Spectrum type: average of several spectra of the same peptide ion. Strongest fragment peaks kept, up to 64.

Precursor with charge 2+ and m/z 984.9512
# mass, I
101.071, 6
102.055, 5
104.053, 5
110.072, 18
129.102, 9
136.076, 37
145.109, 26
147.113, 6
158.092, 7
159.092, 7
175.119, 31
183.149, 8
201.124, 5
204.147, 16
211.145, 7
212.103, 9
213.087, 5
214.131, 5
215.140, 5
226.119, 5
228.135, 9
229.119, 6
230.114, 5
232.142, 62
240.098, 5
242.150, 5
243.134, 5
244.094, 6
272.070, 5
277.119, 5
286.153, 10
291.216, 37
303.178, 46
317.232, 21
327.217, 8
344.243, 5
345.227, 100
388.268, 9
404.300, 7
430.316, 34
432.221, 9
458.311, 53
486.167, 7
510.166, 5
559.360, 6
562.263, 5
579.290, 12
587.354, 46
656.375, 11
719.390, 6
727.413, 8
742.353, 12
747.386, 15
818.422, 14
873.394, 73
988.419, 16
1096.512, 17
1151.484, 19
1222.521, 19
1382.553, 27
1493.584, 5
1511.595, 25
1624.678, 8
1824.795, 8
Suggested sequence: [iTRAQ4plex]-SLIEC[Carbamidomethyl]AYDMYFEQR
ID confidence: high, 99%
PTMs: an iTRAQ 4-plex tag on the N-terminus and carbamidomethylation on C5 | Formula: C84[13C]3H129N20[15N]O27S2 | Bonds covered: 13 of 13 | From protein: Cytoadherence-linked asexual protein 3.1 (CLAG3.1, O77310) | Species: Plasmodium falciparum | Stretches of unproven order: none
Annotated peaks:
101.071  imm Q
102.055  imm E
104.053  imm M
136.076  imm Y
145.109  cleaved tag
158.092  y1-NH3+
175.119  y1+
204.147  a1+
215.140  internal-IE-CO
232.142  b1+
243.134  internal-IE
277.119  internal-FE
286.153  y2-NH3+
303.178  y2+
317.232  a2+
327.217  b2-H2O+
345.227  b2+
430.316  a3+
432.221  y3+
458.311  b3+
510.166  internal-C[Carbamidomethyl]AYD
559.360  a4+
562.263  y4-NH3+
579.290  y4+
587.354  b4+
719.390  a5+
742.353  y5+
747.386  b5+
818.422  b6+
873.394  y6+
988.419  y7+
1096.512  b8+
1151.484  y8+
1222.521  y9+
1382.553  y10+
1493.584  y11-H2O+
1511.595  y11+
1624.678  y12+

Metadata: Origin (species): Plasmodium falciparum. Fragmentation by HCD.